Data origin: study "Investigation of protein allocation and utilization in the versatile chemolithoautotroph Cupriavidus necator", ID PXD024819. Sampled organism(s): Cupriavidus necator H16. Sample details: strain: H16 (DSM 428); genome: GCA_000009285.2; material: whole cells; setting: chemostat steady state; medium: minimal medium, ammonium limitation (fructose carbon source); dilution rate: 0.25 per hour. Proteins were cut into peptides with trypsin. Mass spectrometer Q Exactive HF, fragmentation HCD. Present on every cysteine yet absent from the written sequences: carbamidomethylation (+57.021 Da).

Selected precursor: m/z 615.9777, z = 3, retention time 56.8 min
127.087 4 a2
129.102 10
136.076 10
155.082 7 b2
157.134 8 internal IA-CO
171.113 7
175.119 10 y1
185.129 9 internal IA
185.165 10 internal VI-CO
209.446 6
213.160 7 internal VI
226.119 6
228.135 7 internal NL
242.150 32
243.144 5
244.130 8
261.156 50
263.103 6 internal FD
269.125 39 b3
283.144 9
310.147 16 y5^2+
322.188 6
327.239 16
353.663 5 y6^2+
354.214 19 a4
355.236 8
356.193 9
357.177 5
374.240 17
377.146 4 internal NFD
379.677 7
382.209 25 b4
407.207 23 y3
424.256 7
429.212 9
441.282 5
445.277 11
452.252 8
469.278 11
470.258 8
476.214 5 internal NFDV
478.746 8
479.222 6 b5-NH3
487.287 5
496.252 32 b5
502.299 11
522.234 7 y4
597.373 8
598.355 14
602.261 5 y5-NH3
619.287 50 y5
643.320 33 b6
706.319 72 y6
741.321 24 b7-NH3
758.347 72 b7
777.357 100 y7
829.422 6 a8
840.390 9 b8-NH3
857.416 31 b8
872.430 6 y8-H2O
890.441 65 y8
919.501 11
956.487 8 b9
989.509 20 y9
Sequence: (+26.02)-AGNLNFDVVIASPDTMR
Certainty: 0.65